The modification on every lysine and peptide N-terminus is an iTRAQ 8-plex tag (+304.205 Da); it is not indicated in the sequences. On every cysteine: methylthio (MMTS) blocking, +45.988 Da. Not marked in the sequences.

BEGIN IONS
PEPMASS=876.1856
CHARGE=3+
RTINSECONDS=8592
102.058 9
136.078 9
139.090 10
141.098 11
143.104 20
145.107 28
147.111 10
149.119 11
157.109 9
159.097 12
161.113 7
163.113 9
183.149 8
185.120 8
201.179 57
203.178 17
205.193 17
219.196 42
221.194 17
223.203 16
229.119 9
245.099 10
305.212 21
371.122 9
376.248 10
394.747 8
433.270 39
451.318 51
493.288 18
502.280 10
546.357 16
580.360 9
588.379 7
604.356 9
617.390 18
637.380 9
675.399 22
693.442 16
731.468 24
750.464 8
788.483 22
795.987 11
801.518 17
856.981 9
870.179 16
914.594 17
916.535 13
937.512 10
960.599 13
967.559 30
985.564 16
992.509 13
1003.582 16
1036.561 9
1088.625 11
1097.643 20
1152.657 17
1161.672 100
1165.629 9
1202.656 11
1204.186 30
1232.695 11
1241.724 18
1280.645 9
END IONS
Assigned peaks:
451.32 y1 +K
580.36 y2 +E
693.44 y3 +L
937.51 y5 +ED
1165.63 y7 +EV
1280.65 y8 +D
856.98 y9 2+ +K
1097.64 y14 2+
433.27 b1 +Q
546.36 b2 +I
617.39 b3 +A
801.52 b5 +LA
914.59 b6 +I
731.47 b8 2+ +KD
795.99 b9 2+ +E
967.56 b12 2+ +VED
1088.63 b14 2+ +LE
870.18 parent-H2O 3+
305.21 tag ion
Interpretation: QIALAIKDEVEDLEK
Match confidence: 0.99
Elemental formula: C96[13C]21H200N27[15N]3O36 | Theoretical neutral mass: 2625.5357 Da | Mass error: -0.3 ppm | Backbone bonds with an ion: 12 of 14

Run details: The study covers Lupinus albus and Lupinus mutabilis. The study asks how sugar starvation and asparagine feeding change the proteome of lupin embryonic axes, with a focus on lipid breakdown, peroxisomes and autophagy. Embryonic axes of white lupin and Andean lupin were isolated from imbibed seeds and cultured for 96 h in the dark on Heller medium with or without 60 mM sucrose, each with or without 35 mM asparagine. Proteins were compared by multiplexed iTRAQ labelling in three independent experiments. Sample conditions: material: embryonic axes; time: 96 h in vitro culture; medium: Heller medium. For digestion, trypsin was used. Analysis was carried out on Q Exactive.